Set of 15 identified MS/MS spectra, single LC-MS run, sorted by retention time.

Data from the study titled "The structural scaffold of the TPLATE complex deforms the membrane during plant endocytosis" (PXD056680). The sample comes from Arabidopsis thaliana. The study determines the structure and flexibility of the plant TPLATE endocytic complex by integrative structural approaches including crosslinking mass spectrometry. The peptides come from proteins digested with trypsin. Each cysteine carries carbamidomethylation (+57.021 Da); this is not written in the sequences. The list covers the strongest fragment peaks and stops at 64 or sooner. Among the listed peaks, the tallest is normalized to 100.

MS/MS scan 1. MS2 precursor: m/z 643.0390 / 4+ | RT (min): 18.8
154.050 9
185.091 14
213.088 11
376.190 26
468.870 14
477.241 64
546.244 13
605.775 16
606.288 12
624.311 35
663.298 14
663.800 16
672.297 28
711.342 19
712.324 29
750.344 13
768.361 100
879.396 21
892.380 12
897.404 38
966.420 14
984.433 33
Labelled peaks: [(768.361, "y7"), (477.241, "y4"), (897.404, "y8"), (624.311, "y5"), (984.433, "y9"), (712.324, "b7-18"), (672.297, "b13^2+"), (376.190, "y3"), (879.396, "y8-18"), (711.342, "y6"), (663.800, "b13-18^2+ M+1"), (605.775, "b12-18^2+"), (663.298, "b13-18^2+"), (966.420, "y9-18"), (750.344, "y7-18"), (892.380, "b17-18^2+"), (606.288, "y5-18"), (213.088, "b2-18")]
Candidates, best first:
- ETPGHHAPVSNTDNQSEGSFTSNR (90%)
Theoretical neutral mass: 2568.1225 Da
Error: +1.7 ppm
Order taken from the database: E1-D13, N14-Q15, S22-R24

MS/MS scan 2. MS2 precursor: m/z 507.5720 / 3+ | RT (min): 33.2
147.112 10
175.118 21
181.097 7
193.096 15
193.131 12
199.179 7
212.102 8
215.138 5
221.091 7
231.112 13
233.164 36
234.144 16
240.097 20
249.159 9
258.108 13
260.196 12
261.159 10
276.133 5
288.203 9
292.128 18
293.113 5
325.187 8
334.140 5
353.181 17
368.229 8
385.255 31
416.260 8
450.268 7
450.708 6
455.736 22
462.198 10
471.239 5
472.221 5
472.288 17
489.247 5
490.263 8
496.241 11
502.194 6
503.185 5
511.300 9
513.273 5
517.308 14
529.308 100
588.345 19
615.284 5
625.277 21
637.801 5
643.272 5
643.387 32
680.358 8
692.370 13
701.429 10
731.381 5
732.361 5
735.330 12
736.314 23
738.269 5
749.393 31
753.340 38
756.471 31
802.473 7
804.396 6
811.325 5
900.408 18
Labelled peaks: [(529.308, "y5"), (385.255, "y3"), (749.393, "y7"), (175.118, "y1"), (292.128, "b2"), (472.288, "y4"), (692.370, "y6"), (193.131, "y3^2+"), (462.198, "b4-18"), (288.203, "y2"), (511.300, "y5-18"), (368.229, "y3-17"), (732.361, "y7-17"), (615.284, "y11^2+"), (731.381, "y7-18"), (643.272, "b5"), (811.325, "b7-18")]
Candidates, best first:
- YQSTYEGYGSPIR (99%)
Theoretical neutral mass: 1519.6943 Da
Error: -0.1 ppm
Order taken from the database: Y1-Q2, S3-Y5

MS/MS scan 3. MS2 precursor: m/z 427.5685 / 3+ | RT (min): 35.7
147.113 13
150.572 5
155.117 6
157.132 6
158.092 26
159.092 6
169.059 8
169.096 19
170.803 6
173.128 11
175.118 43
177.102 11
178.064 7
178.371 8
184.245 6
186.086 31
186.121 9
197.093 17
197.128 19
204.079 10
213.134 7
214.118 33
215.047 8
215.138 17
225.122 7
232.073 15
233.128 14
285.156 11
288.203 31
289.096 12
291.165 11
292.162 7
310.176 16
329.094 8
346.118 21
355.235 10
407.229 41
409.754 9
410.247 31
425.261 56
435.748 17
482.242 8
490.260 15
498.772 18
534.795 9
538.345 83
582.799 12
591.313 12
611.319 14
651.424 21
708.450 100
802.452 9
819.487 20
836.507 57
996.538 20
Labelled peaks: [(708.450, "y6"), (538.345, "y4"), (836.507, "y7"), (425.261, "y3"), (175.118, "y1"), (214.118, "b2"), (410.247, "y7-17^2+"), (186.086, "int NA"), (288.203, "y2"), (158.092, "y1-17"), (346.118, "int NAC"), (651.424, "y5"), (996.538, "y8"), (819.487, "y7-17"), (498.772, "y8^2+"), (197.093, "b2-17"), (490.260, "y8-17^2+"), (232.073, "int AC"), (582.799, "y10-17^2+"), (289.096, "int CQ"), (591.313, "y10^2+"), (285.156, "b3"), (204.079, "int AC-28"), (186.121, "a2"), (213.134, "y3^2+")]
Candidates, best first:
- VNACQGILHLR (99%)
Theoretical neutral mass: 1279.6819 Da
Error: +1.4 ppm
Order taken from the database: none

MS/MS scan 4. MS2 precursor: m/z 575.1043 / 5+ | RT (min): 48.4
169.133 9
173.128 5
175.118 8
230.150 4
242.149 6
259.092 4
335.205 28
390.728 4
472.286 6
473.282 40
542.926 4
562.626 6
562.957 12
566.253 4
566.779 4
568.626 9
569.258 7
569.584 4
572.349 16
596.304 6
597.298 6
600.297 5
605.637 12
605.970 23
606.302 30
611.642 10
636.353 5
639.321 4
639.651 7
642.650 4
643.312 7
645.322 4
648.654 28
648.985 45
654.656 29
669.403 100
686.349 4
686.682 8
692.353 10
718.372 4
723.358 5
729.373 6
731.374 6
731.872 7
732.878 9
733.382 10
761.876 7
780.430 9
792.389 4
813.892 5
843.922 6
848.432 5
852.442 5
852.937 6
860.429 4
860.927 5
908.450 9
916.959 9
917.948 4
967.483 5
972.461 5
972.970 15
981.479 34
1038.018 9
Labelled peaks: [(669.403, "y6"), (473.282, "y4"), (981.479, "b16^2+"), (654.656, "b16^3+"), (335.205, "y6^2+"), (572.349, "y5"), (972.970, "b16-17^2+"), (692.353, "b17^3+"), (611.642, "b15^3+"), (568.626, "b14^3+"), (908.450, "b15-17^2+"), (916.959, "b15^2+"), (1038.018, "b17^2+"), (780.430, "y7-17"), (175.118, "y1"), (731.872, "b12-17^2+ M+1"), (852.937, "b14^2+ M+1"), (843.922, "b14-17^2+"), (731.374, "b12-17^2+"), (242.149, "int LQ"), (852.442, "b14^2+"), (259.092, "int EE")]
Candidates, best first:
- QNHTYRPNRPLTPQEELQPVGQIR (90%)
Theoretical neutral mass: 2870.4900 Da
Error: -1.7 ppm
Order taken from the database: Q1-Q14, G21-I23

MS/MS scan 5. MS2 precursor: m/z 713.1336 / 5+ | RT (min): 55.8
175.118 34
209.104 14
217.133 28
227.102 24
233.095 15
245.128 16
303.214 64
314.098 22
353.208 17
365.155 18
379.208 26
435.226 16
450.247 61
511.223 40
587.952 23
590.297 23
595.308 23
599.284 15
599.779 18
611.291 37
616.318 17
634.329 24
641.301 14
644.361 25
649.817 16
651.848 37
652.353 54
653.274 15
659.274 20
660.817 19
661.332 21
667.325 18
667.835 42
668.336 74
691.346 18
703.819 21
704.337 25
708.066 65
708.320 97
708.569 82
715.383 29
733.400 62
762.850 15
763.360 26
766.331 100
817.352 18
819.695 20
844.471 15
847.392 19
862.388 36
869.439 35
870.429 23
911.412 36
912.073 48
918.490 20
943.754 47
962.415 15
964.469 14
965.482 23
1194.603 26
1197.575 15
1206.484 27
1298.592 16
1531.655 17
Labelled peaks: [(766.331, "y13^2+"), (303.214, "y2"), (733.400, "b7"), (450.247, "b4"), (943.754, "y24^3+"), (511.223, "y13^3+"), (862.388, "y22^3+"), (911.412, "y23^3+"), (175.118, "y1"), (715.383, "b7-18"), (1206.484, "y10"), (379.208, "b3"), (634.329, "b6"), (590.297, "y5"), (965.482, "b17^2+"), (819.695, "y21^3+"), (847.392, "y7"), (616.318, "b6-18"), (1531.655, "y13"), (962.415, "y8"), (653.274, "y11^2+")]
Candidates, best first:
- LQHAPSVPFQERPPDTETPEVDEDQEDGDKR (99%)
Theoretical neutral mass: 3560.6292 Da
Error: +0.7 ppm
Order taken from the database: L1-H3, P5-S6, E11-E17, P19-E20, D22-E23, Q25-E26, D27-D29

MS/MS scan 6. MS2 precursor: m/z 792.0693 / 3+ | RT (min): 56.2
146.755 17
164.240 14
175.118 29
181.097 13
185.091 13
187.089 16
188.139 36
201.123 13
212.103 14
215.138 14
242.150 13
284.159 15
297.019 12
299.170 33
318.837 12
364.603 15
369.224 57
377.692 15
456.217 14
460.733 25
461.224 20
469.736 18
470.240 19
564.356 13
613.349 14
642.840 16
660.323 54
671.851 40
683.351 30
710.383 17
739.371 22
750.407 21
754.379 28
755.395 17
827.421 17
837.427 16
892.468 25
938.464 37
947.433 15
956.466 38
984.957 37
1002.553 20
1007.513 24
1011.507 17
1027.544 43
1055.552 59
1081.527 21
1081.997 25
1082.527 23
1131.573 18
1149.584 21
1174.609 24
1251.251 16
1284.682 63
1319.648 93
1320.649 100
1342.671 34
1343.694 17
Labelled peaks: [(1320.649, "y12 M+1"), (1319.648, "y12"), (1055.552, "b10"), (369.224, "y3"), (660.323, "y12^2+"), (1027.544, "a10"), (956.466, "b9"), (938.464, "b9-18"), (683.351, "b6"), (175.118, "y1"), (754.379, "b7"), (892.468, "y8"), (1007.513, "y9"), (750.407, "y6"), (470.240, "b9-17^2+"), (469.736, "b9-18^2+"), (837.427, "b8-18"), (284.159, "int PSV"), (377.692, "b7^2+"), (613.349, "y5")]
Candidates, best first:
- NREPSVATTVPSQDAAHMLPPR (90%)
Theoretical neutral mass: 2373.1859 Da
Error: +0.1 ppm
Order taken from the database: N1-V6, P11-Q13, M18-L19

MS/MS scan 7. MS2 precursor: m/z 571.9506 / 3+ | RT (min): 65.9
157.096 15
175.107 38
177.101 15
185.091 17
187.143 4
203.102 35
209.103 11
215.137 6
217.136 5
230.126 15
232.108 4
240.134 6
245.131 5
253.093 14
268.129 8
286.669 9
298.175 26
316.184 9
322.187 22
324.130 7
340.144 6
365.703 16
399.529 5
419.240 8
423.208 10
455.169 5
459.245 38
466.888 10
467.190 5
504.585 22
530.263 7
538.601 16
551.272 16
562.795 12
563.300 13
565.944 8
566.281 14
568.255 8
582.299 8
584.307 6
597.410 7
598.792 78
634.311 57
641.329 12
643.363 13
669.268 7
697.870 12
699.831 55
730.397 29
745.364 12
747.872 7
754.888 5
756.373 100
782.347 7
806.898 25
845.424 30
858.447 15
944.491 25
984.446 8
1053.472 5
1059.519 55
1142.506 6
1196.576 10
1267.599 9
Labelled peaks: [(756.373, "y13^2+"), (598.792, "y10^2+"), (634.311, "y11^2+"), (699.831, "y12^2+"), (1059.519, "y9"), (459.245, "y3"), (175.107, "a2"), (203.102, "b2"), (845.424, "y7"), (730.397, "y6"), (298.175, "b3-18"), (944.491, "y8"), (806.898, "y14^2+"), (322.187, "y2"), (504.585, "y13^3+"), (185.091, "b2-18"), (365.703, "y6^2+"), (230.126, "y3^2+"), (566.281, "parent-18^3+ M+1"), (253.093, "int HD"), (643.363, "y5"), (209.103, "int AH"), (1196.576, "y10"), (466.888, "y12^3+"), (286.669, "y4^2+"), (316.184, "b3"), (984.446, "b9"), (565.944, "parent-18^3+"), (530.263, "y9^2+"), (324.130, "int AHD"), (1142.506, "b11"), (340.144, "int MAH"), (215.137, "int TL"), (245.131, "int LM"), (467.190, "int HDVD"), (217.136, "int LM-28"), (455.169, "int MAHD"), (1053.472, "b10-18"), (187.143, "int TL-28")]
Candidates, best first:
- TTLMAHDVDSALHFR (99%)
Theoretical neutral mass: 1712.8304 Da
Error: -0.3 ppm
Order taken from the database: F14-R15

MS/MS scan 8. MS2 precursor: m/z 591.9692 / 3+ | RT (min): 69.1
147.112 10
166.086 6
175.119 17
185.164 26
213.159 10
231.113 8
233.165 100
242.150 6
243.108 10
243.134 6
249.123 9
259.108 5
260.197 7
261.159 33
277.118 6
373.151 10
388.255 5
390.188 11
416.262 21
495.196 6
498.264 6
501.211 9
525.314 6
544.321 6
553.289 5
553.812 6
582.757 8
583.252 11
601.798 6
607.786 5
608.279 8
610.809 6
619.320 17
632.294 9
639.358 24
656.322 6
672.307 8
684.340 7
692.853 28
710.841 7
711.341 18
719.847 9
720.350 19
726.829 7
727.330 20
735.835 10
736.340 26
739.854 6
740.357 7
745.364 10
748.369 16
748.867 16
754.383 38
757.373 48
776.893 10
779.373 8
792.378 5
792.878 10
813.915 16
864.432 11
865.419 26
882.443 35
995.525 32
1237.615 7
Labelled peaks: [(233.165, "a2"), (757.373, "y13^2+"), (754.383, "y7"), (882.443, "y8"), (261.159, "b2"), (995.525, "y9"), (692.853, "y12^2+"), (865.419, "y8-17"), (639.358, "y6"), (619.320, "y11^2+"), (813.915, "y14^2+"), (748.369, "y13-18^2+"), (748.867, "y13-18^2+ M+1"), (864.432, "y8-18"), (147.112, "y1"), (243.108, "int NQ"), (249.123, "int EF-28"), (779.373, "b6"), (260.197, "y2"), (684.340, "y12-17^2+"), (243.134, "int LE"), (498.264, "y9^2+"), (277.118, "int EF"), (525.314, "y4"), (610.809, "y11-17^2+"), (242.150, "int QL"), (259.108, "int EF-18"), (388.255, "y3"), (553.289, "y10-18^2+")]
Candidates, best first:
- FLEFNQLQDGGHQLK (99%)
Theoretical neutral mass: 1772.8846 Da
Error: +0.7 ppm
Order taken from the database: N5-Q6

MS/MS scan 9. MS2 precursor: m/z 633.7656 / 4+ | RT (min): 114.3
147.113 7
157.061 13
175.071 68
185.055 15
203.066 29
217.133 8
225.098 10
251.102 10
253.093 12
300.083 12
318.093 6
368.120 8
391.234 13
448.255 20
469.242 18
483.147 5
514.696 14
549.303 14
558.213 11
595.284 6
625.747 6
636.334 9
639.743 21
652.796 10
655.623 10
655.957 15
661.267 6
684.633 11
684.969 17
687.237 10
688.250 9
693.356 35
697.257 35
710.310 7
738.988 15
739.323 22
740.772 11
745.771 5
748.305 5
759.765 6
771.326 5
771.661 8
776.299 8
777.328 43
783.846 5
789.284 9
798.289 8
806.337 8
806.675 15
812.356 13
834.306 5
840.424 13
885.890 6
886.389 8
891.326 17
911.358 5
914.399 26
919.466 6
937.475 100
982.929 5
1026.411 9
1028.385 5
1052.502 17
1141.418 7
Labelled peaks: [(937.475, "y9"), (175.071, "a2"), (777.328, "y21^3+"), (693.356, "y7"), (203.066, "b2"), (914.399, "y17^2+"), (739.323, "y20^3+ M+1"), (448.255, "y4"), (469.242, "y9^2+"), (1052.502, "y10"), (684.969, "y19^3+ M+1"), (891.326, "b8-18"), (806.675, "y22^3+ M+1"), (655.957, "y18^3+ M+1"), (738.988, "y20^3+"), (185.055, "b2-18"), (549.303, "y5"), (391.234, "y3"), (812.356, "y15^2+"), (840.424, "y8"), (300.083, "b3-18"), (253.093, "int DH"), (740.772, "b13^2+"), (684.633, "y19^3+"), (652.796, "y12^2+"), (687.237, "b6-18"), (251.102, "int YS"), (225.098, "int SH"), (655.623, "y18^3+"), (636.334, "y6"), (789.284, "b14-18^2+"), (798.289, "b14^2+"), (806.337, "y22^3+"), (368.120, "int DDH"), (886.389, "y16^2+ M+1"), (147.113, "y1"), (710.310, "y13^2+"), (595.284, "y11^2+"), (885.890, "y16^2+"), (318.093, "b3"), (919.466, "y9-18"), (982.929, "y18^2+"), (483.147, "int DDHD"), (783.846, "y14^2+")]
Candidates, best first:
- DSDYSHGFGFDDHDPFGSTGPFK (99%)
Theoretical neutral mass: 2531.0302 Da
Error: +1.2 ppm
Order taken from the database: P21-F22

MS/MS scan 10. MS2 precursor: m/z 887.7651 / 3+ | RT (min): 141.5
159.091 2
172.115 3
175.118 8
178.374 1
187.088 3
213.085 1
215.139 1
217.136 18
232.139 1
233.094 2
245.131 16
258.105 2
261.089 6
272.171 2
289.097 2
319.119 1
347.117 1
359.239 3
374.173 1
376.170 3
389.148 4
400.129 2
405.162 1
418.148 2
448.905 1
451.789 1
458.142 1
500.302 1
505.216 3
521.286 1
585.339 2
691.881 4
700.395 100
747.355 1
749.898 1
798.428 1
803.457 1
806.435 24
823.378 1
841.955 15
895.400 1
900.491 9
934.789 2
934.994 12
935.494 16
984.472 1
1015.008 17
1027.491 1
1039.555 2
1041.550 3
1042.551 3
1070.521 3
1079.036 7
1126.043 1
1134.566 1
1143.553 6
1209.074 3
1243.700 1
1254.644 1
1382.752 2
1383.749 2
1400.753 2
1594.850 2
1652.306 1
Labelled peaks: [(700.395, "y12^2+"), (806.435, "y14^2+"), (217.136, "a2"), (1015.008, "y17^2+"), (935.494, "y16^2+ M+1"), (245.131, "b2"), (841.955, "y15^2+"), (934.994, "y16^2+"), (900.491, "y8"), (175.118, "y1"), (1079.036, "y18^2+"), (1143.553, "y19^2+"), (261.089, "int ME"), (389.148, "int MEQ"), (691.881, "y12-17^2+"), (376.170, "b3"), (1209.074, "y20^2+"), (1070.521, "y18-17^2+"), (359.239, "y3"), (505.216, "b4"), (159.091, "W immonium"), (1383.749, "y12-17 M+1"), (289.097, "int QC"), (585.339, "y5"), (1382.752, "y12-17"), (1039.555, "y9-17"), (1594.850, "y14-17"), (233.094, "int ME-28"), (1134.566, "y19-18^2+"), (374.173, "int LME"), (213.085, "int PD"), (347.117, "int CW")]
Candidates, best first:
- MLMEQCWAPDPFVRPAFPEIAR (99%)
Theoretical neutral mass: 2660.2702 Da
Error: +1.2 ppm
Order taken from the database: M1-L2, P9-D10, P11-R14, P15-F17, P18-E19, I20-A21

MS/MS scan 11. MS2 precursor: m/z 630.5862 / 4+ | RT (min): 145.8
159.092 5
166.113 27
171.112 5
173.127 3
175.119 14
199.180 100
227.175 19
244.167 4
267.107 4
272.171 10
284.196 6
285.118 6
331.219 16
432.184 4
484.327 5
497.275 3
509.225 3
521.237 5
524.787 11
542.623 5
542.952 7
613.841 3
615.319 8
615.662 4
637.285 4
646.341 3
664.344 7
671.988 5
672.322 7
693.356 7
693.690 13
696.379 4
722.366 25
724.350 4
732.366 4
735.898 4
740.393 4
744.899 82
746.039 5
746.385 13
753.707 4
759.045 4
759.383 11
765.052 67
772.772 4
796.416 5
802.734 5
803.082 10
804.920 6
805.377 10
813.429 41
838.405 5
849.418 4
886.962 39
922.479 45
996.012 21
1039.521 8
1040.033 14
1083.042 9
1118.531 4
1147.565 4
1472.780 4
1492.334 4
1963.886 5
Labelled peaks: [(199.180, "a2"), (744.899, "y12^2+"), (765.052, "y20^3+"), (922.479, "y15^2+"), (813.429, "y13^2+"), (886.962, "y14^2+"), (166.113, "y2^2+"), (722.366, "y18^3+"), (996.012, "y16^2+"), (227.175, "b2"), (331.219, "y2"), (175.119, "y1"), (693.690, "y17^3+ M+1"), (524.787, "y8^2+"), (1083.042, "y18^2+"), (1039.521, "y17^2+"), (615.319, "b12^2+"), (693.356, "y17^3+"), (542.952, "y13^3+ M+1"), (664.344, "y16^3+"), (284.196, "b3"), (804.920, "y13-17^2+"), (171.112, "int IG"), (159.092, "W immonium"), (746.039, "y19^3+"), (542.623, "y13^3+"), (735.898, "y12-18^2+"), (696.379, "y11^2+"), (732.366, "y6-17"), (740.393, "int PTLEWI")]
Candidates, best first:
- LIGASSFAFHPTLEWIFVGDRR (99%)
Theoretical neutral mass: 2518.3121 Da
Error: +1.4 ppm
Order taken from the database: L13-E14, W15-D20

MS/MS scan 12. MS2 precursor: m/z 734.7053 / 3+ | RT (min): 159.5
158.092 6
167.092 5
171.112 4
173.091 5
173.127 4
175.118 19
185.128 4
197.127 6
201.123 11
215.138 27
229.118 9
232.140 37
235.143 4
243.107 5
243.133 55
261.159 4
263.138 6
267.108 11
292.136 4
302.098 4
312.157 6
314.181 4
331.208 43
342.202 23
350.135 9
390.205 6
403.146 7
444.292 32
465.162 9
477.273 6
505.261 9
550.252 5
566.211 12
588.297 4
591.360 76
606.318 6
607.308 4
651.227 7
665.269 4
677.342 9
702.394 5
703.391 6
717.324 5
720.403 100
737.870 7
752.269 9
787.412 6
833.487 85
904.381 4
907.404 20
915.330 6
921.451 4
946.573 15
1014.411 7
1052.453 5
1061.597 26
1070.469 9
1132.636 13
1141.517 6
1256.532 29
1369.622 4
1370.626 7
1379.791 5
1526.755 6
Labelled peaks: [(720.403, "y6"), (833.487, "y7"), (591.360, "y5"), (243.133, "b2"), (331.208, "y3"), (232.140, "y2"), (444.292, "y4"), (1256.532, "b11"), (215.138, "a2"), (1061.597, "y9"), (342.202, "b3"), (907.404, "b8"), (175.118, "y1"), (946.573, "y8"), (1132.636, "y10"), (201.123, "int EV-28"), (505.261, "b4"), (465.162, "int ADDY"), (677.342, "b6"), (1070.469, "b9"), (229.118, "int EV"), (350.135, "int DYA"), (1370.626, "b12 M+1"), (403.146, "int TADD"), (158.092, "y1-17"), (263.138, "int VY"), (606.318, "b5"), (390.205, "int LEF"), (477.273, "a4"), (702.394, "y6-18"), (173.091, "int TA"), (1052.453, "b9-18"), (261.159, "int FL"), (1369.622, "b12"), (588.297, "b5-18"), (302.098, "int ADD"), (314.181, "y3-17"), (235.143, "int VY-28")]
Candidates, best first:
- LEVYTADDYADILEFLVGR (99%)
Theoretical neutral mass: 2201.0892 Da
Error: +2.2 ppm
Order taken from the database: L1-E2

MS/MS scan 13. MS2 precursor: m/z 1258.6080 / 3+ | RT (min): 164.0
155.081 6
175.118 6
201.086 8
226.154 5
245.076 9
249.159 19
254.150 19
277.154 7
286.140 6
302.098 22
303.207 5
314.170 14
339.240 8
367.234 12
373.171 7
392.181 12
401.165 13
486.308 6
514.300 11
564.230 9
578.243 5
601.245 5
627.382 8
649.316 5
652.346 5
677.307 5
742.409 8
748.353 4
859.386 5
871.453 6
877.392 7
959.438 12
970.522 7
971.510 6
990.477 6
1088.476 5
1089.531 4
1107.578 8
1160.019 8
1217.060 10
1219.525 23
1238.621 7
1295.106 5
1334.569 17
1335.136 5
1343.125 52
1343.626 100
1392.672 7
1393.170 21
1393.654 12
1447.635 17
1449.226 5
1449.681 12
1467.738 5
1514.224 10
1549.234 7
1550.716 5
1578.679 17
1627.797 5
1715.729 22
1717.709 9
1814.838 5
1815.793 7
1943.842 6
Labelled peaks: [(1343.626, "y22^2+ M+1"), (1343.125, "y22^2+"), (1219.525, "y9"), (302.098, "int DEG"), (1715.729, "y13"), (1393.170, "y23^2+ M+1"), (249.159, "a2"), (254.150, "int VPG"), (1334.569, "y10"), (1578.679, "y12"), (1447.635, "y11"), (314.170, "int AEL"), (401.165, "int DEGV"), (367.234, "int LVPG"), (959.438, "y7"), (392.181, "b3"), (514.300, "int PGVLF"), (245.076, "int DE"), (1160.019, "y18^2+"), (201.086, "int AE"), (627.382, "int PGVLFI"), (277.154, "b2"), (1392.672, "y23^2+"), (877.392, "b8"), (1549.234, "y26^2+"), (155.081, "int PG"), (1943.842, "y15"), (286.140, "int EGV"), (175.118, "y1"), (990.477, "b9"), (1088.476, "y8"), (652.346, "y5"), (1814.838, "y14"), (859.386, "b8-18"), (1449.226, "y24^2+"), (578.243, "b5"), (649.316, "a6"), (677.307, "b6"), (1089.531, "b10"), (748.353, "b7")]
Candidates, best first:
- YIDEGVAELVPGVLFIDEVHMLDMECFSYLNR (99%)
Theoretical neutral mass: 3772.7827 Da
Error: +5.2 ppm
Protein: RuvB-like protein 1 (RIN1, Q9FMR9)
Location: 289-320
Order taken from the database: Y1-I2, E4-G5, P11-L14, F15-D17, C26-F27, S28-N31

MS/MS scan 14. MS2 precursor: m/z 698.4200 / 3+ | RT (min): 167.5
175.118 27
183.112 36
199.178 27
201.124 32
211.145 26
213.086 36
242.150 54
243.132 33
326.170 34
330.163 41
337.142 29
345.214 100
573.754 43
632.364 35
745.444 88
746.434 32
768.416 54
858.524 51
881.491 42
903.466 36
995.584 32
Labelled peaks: [(345.214, "y3"), (745.444, "y7"), (768.416, "b7"), (242.150, "int LQ"), (858.524, "y8"), (881.491, "b8"), (330.163, "b3"), (183.112, "b2-18"), (632.364, "y6"), (326.170, "int PEV"), (243.132, "int EL"), (201.124, "b2"), (211.145, "int LP")]
Candidates, best first:
- ISELPEVLLLQILSSLPTK (90%)
Theoretical neutral mass: 2092.2395 Da
Error: -0.6 ppm
Order taken from the database: I1-S2, L4-V7, L9-Q11, S14-L16, P17-K19

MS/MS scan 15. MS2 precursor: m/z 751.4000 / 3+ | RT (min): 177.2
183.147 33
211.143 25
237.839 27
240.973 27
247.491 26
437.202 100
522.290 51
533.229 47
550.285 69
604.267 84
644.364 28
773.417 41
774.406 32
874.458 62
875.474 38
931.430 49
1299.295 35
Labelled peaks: [(437.202, "b4"), (604.267, "y5"), (550.285, "b5"), (522.290, "a5"), (533.229, "y4"), (183.147, "int PL-28"), (211.143, "int PL")]
Candidates, best first:
- [Gln->pyro-Glu]-QLDPLIFLDALVDVLADENR (90%)
Theoretical neutral mass: 2251.1736 Da
Error: +2.0 ppm
Order taken from the database: Q1-P4, I6-L15, D17-R20